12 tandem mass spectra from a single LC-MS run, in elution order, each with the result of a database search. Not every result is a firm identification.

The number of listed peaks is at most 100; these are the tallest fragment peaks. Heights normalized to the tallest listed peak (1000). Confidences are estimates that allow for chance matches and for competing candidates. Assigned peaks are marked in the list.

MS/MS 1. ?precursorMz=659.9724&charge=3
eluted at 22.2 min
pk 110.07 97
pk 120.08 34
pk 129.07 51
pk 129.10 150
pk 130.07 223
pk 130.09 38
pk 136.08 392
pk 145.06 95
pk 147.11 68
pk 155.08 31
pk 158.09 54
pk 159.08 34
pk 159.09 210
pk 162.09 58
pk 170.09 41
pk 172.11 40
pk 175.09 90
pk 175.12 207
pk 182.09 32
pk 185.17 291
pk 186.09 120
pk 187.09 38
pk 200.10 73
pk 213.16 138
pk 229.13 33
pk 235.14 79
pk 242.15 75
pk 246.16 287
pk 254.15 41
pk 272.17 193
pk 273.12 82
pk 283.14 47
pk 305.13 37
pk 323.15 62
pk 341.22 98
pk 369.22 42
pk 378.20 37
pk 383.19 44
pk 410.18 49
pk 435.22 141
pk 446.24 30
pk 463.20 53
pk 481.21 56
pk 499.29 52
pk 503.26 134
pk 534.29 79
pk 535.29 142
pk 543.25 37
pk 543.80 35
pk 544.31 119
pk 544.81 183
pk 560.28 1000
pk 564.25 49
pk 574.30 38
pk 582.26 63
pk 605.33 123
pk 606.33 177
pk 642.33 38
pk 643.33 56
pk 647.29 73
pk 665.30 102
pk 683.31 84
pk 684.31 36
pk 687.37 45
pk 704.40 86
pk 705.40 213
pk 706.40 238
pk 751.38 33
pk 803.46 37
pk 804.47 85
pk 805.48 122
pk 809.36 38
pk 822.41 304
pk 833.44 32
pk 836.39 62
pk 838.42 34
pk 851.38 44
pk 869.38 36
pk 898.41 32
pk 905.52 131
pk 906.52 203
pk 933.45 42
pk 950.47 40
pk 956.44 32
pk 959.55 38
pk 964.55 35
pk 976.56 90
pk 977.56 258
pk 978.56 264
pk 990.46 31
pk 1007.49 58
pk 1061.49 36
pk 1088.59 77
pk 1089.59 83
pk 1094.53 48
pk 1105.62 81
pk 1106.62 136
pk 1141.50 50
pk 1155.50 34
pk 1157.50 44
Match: unassigned
Neutral mass: 1976.895 Da
A peptide near this m/z would explain some peaks: VLQATVVAVGSGSK, charge 2, m/z 658.38; its peaks: y(1) 147.11, b(2) 213.16, b(3) 341.22, y(4) 378.20, y(5) 435.22, y(6) 534.29, y(7) 605.33, y(8) 704.40, y(9) 803.46

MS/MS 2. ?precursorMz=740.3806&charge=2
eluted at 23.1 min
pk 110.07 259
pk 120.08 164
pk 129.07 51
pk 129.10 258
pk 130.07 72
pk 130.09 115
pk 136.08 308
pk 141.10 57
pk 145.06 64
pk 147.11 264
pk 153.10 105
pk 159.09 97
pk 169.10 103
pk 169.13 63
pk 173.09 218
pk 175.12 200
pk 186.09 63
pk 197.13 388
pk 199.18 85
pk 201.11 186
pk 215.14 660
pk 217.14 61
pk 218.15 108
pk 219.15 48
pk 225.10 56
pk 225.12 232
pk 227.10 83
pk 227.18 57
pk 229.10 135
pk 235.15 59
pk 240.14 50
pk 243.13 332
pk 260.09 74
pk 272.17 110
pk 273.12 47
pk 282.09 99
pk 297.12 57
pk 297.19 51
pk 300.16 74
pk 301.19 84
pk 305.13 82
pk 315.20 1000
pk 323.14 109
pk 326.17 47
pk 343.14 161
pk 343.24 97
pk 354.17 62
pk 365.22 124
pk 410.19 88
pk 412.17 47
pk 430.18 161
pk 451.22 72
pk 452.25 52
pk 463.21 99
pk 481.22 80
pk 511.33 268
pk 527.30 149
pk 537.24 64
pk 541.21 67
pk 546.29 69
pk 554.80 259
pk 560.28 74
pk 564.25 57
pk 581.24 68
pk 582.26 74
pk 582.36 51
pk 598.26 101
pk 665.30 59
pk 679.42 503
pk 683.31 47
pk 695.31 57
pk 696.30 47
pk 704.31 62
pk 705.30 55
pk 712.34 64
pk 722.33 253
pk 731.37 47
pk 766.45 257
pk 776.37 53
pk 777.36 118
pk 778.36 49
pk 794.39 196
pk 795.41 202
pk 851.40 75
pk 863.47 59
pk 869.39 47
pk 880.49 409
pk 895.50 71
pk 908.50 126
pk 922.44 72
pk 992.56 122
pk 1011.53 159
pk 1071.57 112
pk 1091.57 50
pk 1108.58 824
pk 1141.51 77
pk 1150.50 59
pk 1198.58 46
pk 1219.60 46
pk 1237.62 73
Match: none found
Neutral mass: 1478.747 Da

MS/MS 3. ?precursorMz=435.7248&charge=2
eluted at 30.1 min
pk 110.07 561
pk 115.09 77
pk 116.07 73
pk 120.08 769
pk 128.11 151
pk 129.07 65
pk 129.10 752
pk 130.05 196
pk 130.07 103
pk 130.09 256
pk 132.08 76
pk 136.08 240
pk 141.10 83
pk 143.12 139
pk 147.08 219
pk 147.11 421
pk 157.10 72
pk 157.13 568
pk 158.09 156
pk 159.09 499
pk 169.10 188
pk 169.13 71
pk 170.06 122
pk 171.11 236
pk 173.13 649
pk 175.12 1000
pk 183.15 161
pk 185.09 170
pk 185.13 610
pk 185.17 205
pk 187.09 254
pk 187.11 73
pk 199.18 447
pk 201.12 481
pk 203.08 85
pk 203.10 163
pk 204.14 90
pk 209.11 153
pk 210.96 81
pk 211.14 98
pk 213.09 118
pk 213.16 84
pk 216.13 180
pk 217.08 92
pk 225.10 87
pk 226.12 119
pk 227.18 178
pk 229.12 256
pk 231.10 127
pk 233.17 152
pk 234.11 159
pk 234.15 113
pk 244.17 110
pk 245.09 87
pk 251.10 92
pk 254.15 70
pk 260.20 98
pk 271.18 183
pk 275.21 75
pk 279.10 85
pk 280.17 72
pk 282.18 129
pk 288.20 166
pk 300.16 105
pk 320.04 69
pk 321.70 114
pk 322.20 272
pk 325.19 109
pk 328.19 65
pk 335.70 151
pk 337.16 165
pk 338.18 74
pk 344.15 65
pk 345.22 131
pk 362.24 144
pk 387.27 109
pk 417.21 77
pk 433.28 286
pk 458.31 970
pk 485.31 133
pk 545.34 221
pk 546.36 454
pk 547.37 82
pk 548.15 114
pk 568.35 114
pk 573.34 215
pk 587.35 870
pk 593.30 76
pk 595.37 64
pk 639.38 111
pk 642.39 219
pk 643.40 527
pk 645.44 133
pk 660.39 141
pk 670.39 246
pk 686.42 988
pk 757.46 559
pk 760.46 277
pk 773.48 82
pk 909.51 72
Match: unassigned
Neutral mass: 869.435 Da

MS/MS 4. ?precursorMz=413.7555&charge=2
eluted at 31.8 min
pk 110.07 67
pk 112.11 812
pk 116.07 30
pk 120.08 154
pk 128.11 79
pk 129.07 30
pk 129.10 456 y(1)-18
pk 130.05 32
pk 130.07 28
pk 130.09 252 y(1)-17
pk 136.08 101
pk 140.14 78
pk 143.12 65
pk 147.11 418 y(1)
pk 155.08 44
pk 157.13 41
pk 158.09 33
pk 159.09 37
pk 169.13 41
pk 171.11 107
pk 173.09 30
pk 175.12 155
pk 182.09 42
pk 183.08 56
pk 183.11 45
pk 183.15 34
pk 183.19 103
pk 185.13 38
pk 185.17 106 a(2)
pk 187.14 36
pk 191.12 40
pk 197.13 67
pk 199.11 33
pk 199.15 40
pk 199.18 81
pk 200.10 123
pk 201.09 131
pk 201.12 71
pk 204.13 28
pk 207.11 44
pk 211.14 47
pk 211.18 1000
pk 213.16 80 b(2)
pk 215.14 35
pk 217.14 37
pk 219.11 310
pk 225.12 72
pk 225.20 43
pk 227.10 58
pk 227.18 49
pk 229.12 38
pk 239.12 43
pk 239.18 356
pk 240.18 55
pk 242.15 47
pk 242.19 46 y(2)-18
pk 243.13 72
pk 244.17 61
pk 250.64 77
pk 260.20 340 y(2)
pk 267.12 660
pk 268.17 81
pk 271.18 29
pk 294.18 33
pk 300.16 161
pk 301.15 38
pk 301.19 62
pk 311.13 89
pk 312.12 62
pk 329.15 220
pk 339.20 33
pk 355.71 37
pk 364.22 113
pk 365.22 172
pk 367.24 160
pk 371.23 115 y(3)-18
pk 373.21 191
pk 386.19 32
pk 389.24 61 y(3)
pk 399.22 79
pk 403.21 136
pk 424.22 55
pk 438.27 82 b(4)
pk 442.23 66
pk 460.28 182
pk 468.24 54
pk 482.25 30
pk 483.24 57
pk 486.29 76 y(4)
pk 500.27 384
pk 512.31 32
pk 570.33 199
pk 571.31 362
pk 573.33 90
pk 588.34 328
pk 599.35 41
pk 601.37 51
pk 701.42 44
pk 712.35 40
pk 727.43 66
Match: IVQPELK (prob. 0.75) / none of these (prob. 0.25)
Neutral mass: 825.496 Da

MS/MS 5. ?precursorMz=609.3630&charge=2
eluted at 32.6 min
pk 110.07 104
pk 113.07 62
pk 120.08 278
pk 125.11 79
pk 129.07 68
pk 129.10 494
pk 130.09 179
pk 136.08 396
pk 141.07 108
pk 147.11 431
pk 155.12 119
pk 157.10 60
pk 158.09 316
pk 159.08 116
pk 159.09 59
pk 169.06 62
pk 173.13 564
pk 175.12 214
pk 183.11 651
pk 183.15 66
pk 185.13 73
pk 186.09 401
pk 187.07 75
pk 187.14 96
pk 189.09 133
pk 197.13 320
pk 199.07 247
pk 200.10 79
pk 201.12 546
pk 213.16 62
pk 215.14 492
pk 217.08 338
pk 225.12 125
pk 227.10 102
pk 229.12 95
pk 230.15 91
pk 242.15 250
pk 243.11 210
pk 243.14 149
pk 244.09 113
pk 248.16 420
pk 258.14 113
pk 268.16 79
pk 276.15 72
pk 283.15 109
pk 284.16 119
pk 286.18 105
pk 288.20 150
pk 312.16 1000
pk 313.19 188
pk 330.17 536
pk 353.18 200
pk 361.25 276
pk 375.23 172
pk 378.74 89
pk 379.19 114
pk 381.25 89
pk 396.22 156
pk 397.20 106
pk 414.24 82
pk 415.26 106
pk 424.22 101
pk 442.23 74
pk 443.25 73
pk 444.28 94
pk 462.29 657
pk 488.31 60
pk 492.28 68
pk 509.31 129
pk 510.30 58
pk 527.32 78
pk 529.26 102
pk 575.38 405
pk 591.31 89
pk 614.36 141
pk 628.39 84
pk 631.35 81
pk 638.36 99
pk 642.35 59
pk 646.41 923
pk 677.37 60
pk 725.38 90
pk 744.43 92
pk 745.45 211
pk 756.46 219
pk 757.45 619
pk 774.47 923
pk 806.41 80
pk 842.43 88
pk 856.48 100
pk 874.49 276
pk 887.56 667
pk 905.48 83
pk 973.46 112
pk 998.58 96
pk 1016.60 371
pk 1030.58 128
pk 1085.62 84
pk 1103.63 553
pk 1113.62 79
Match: no confident match
Neutral mass: 1216.711 Da
A peptide near this m/z would explain some peaks: LSEIQALTLTK, charge 2, m/z 608.86; its peaks: y(1) 147.11, b(2) 201.12, y(2) 248.16, b(3) 330.17, y(3) 361.25, b(4) 443.25, y(4) 462.29, y(5) 575.38, b(6) 642.35, y(6) 646.41, y(7) 774.47, b(8) 856.48, y(8) 887.56, y(9) 1016.60, y(10) 1103.63

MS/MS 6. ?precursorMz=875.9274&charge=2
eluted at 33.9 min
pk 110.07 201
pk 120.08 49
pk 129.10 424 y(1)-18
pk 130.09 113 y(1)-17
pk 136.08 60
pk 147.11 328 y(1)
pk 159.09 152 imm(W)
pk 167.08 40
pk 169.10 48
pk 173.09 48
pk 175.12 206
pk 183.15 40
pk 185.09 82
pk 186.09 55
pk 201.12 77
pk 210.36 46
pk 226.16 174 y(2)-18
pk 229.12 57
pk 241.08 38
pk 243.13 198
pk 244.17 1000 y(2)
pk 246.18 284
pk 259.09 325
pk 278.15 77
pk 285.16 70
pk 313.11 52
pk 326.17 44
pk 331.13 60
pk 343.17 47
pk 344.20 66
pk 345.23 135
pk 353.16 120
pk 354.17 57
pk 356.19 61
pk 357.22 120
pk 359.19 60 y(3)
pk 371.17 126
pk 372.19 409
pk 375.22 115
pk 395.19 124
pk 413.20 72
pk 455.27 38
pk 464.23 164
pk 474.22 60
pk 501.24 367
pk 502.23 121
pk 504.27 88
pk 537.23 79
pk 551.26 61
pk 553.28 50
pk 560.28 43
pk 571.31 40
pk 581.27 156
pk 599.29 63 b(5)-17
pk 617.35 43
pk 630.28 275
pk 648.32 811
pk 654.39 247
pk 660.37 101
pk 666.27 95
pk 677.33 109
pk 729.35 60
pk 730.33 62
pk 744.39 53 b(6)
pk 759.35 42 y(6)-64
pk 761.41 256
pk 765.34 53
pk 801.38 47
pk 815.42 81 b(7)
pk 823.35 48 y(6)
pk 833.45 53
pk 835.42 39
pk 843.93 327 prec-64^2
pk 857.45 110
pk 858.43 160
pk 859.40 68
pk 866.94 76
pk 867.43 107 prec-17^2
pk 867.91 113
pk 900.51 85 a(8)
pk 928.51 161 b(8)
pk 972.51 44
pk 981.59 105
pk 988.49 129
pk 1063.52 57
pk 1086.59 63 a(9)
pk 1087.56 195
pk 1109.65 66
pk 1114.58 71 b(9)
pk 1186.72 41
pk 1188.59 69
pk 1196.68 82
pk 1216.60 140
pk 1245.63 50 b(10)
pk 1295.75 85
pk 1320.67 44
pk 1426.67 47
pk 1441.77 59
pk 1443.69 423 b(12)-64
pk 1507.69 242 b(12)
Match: RMNTLQAIWMM[Oxidation]DPK (prob. 0.95)
Precursor mass error: +2.2 ppm
Matched intensity: 32%
Neutral mass: 1749.840 Da
Order not fixed by the main ion series: R1-Q6

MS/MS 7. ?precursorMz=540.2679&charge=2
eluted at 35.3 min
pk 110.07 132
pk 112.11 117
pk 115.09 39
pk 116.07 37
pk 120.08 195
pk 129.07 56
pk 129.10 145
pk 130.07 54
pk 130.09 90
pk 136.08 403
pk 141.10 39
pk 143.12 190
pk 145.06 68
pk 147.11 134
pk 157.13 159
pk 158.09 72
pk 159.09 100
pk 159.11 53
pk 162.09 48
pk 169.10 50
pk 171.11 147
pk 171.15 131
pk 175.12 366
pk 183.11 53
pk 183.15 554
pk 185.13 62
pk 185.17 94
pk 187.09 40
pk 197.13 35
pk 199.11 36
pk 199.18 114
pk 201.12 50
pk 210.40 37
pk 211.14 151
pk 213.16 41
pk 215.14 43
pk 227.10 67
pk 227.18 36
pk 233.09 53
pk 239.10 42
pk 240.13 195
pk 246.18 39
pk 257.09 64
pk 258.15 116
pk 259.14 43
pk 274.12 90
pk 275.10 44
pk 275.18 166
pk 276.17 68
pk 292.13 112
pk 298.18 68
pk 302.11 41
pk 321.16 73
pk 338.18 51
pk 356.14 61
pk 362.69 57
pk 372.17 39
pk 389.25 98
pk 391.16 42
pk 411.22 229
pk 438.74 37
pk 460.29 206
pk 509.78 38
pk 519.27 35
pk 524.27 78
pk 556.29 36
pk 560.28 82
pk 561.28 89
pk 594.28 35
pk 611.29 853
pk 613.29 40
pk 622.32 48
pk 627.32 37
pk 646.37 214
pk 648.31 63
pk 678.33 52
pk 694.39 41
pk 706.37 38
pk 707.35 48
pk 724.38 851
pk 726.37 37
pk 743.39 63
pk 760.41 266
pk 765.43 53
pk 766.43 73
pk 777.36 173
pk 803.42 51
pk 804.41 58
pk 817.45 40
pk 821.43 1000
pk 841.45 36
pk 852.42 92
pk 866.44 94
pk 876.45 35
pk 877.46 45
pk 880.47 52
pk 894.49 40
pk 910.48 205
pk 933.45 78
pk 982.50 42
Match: none found
Neutral mass: 1078.521 Da

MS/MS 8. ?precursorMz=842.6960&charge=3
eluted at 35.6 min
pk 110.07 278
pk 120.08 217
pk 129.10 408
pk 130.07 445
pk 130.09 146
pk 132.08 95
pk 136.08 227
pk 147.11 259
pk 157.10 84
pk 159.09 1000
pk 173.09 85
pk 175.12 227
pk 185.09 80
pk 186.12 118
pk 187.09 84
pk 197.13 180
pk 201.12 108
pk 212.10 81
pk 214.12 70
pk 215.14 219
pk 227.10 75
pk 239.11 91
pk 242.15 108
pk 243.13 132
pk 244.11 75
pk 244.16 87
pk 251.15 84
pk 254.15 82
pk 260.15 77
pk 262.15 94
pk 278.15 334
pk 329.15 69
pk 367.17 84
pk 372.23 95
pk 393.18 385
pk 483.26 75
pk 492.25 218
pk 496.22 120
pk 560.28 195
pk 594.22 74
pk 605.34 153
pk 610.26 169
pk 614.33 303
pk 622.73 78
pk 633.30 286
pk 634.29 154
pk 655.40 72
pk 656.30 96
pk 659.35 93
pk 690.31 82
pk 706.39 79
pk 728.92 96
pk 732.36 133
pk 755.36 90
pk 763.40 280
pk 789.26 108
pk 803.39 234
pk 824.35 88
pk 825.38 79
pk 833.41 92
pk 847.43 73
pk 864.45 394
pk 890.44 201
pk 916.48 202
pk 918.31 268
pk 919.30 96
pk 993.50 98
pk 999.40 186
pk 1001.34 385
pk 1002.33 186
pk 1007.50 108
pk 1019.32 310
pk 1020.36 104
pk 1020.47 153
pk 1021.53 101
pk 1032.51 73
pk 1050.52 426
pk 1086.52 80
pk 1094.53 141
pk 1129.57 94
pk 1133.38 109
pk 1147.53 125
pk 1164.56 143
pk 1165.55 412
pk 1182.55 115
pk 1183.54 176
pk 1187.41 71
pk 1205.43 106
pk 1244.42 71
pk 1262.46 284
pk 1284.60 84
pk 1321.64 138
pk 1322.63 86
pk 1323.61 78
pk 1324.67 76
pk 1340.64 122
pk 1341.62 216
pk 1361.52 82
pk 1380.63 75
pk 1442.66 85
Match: unknown
Neutral mass: 2525.066 Da

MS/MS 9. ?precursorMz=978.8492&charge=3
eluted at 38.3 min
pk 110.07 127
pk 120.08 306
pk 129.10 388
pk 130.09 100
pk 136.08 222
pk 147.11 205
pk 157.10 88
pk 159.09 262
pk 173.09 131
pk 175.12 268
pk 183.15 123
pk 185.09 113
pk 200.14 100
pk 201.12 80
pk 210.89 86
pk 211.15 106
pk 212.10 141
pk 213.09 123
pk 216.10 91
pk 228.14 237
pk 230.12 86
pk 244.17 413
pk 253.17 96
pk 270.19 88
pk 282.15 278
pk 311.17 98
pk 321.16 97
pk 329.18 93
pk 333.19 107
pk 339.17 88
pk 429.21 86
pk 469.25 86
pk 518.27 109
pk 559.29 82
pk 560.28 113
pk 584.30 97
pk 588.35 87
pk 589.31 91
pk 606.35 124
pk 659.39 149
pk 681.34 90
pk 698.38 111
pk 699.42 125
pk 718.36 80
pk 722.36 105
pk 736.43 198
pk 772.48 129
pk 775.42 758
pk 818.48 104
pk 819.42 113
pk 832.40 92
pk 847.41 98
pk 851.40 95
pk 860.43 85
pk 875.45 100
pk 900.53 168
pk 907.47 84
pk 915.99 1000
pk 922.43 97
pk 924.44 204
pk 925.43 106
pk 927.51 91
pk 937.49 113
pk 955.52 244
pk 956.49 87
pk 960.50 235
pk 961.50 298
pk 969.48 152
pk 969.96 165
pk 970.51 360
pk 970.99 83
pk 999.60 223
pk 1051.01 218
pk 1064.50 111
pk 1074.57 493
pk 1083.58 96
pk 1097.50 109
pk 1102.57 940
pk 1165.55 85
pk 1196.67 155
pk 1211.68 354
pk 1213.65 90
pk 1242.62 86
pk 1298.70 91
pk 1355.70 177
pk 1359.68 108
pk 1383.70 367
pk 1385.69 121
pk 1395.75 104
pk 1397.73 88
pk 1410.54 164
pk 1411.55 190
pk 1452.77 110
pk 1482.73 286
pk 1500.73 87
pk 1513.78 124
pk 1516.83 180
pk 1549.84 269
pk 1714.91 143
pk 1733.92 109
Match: not identified
Neutral mass: 2933.526 Da

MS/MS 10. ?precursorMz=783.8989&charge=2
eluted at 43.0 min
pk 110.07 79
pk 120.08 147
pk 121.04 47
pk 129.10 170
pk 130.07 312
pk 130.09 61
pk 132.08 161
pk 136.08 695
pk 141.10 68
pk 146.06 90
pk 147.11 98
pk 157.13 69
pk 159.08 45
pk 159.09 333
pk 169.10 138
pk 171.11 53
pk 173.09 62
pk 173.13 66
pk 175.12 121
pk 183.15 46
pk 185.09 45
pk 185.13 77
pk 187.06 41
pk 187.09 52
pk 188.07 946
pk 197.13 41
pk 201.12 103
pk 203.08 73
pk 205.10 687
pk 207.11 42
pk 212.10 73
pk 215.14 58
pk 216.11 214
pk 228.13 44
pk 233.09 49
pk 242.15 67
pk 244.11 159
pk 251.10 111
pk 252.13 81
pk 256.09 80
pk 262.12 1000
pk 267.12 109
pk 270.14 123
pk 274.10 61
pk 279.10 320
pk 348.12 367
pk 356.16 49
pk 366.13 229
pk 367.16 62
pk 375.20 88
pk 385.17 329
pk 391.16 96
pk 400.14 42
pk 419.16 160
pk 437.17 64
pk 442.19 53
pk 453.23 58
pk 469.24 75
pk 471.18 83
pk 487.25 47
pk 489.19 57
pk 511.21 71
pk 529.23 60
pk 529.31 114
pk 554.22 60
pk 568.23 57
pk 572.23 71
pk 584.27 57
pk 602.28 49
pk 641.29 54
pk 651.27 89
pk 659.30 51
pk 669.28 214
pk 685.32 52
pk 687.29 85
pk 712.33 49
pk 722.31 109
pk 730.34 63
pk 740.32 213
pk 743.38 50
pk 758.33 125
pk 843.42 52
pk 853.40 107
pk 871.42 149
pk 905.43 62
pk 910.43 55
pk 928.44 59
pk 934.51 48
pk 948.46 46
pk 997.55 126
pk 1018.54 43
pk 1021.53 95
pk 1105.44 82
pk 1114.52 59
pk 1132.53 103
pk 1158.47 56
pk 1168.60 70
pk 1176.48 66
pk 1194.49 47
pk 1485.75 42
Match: unidentified
Neutral mass: 1565.783 Da

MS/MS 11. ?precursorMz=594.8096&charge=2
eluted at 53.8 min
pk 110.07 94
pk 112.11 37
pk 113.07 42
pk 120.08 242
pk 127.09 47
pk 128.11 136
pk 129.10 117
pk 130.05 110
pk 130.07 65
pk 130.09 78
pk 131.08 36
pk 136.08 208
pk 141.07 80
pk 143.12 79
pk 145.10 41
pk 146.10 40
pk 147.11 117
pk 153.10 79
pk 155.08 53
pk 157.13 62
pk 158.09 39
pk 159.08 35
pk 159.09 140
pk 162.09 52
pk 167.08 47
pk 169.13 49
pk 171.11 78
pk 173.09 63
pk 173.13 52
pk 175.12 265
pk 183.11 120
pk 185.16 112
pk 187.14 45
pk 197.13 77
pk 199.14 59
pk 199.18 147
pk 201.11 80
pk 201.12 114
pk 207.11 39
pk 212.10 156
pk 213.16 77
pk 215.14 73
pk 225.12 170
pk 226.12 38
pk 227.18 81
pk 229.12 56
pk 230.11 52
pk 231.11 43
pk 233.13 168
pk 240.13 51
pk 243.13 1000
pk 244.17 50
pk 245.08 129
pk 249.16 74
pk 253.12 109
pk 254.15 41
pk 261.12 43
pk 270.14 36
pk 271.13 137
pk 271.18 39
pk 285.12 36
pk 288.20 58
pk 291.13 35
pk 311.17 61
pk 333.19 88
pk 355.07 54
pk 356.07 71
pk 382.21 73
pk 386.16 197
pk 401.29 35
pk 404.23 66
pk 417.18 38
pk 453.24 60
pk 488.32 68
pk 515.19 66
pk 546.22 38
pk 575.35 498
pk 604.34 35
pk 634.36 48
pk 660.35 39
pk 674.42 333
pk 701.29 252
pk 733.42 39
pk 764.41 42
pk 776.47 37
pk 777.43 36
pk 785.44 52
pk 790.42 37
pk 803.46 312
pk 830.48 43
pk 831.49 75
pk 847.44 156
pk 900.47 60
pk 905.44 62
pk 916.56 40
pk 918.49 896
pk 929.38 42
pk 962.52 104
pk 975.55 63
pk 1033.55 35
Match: no peptide assigned
Neutral mass: 1187.605 Da

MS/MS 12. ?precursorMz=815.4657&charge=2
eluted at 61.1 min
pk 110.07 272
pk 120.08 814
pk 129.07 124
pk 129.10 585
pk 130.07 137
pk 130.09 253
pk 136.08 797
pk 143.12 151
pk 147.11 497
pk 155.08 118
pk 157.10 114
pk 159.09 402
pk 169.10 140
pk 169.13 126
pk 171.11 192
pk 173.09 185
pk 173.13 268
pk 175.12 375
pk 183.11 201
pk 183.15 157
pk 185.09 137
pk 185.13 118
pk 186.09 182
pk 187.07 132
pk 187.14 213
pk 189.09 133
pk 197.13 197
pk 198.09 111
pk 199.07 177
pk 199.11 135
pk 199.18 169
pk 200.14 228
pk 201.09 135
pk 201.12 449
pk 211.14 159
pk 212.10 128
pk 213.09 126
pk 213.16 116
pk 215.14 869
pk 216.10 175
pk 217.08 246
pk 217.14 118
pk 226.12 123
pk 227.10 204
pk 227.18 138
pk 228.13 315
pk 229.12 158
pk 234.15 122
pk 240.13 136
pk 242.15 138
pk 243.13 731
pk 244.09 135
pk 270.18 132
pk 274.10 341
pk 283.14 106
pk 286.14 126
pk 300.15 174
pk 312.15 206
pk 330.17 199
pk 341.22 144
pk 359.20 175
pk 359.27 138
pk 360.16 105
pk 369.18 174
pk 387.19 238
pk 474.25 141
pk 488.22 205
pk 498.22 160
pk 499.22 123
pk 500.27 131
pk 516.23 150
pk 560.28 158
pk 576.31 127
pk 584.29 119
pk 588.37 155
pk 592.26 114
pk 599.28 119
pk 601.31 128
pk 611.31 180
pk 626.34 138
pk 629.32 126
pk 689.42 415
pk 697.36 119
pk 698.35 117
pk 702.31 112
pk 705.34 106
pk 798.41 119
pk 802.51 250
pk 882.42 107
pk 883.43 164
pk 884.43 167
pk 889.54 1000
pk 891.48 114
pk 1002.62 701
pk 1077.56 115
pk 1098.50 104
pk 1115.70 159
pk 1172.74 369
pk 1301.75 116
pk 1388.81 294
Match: unidentified
Neutral mass: 1628.917 Da

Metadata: Organism of origin: Homo sapiens. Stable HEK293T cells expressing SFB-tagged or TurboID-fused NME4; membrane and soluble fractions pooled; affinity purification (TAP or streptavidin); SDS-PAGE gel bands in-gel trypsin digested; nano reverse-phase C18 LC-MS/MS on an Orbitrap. Sample details: strain: HEK293T; material: cells; treatment: bait: NME4. The sample was digested using trypsin. Acquired on Q Exactive HF with HCD.